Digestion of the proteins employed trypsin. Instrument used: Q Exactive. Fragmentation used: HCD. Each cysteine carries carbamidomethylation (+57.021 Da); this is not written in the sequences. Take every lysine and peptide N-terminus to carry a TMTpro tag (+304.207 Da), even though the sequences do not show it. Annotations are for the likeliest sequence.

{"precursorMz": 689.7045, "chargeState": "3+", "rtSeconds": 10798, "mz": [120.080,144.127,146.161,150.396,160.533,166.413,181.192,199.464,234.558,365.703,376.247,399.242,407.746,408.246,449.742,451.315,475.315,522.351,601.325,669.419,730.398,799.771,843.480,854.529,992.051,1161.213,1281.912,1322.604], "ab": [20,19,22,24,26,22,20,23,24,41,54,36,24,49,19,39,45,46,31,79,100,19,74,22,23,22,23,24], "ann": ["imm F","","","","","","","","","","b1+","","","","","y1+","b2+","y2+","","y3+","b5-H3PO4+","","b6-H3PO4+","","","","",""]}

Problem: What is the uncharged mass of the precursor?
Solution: 2066.092 Da, i.e. (m/z − 1.00728) × 3.

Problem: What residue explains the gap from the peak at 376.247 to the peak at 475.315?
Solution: The two peaks differ by 99.068; this matches valine (V), residue mass 99.068.

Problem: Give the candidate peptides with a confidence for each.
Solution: AVAS[Phospho]DILNMVFAK
Estimated probability: 99%
Alternatives: none in contention

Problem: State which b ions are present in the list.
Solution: b1 and b2.

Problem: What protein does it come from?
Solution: Fibrous sheath-interacting protein 2 (FSIP2, Q5CZC0), residues 1580 to 1592.

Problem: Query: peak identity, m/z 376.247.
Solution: The ion at m/z 376.247 is b1+, corresponding to the first residue (A), charge 1+.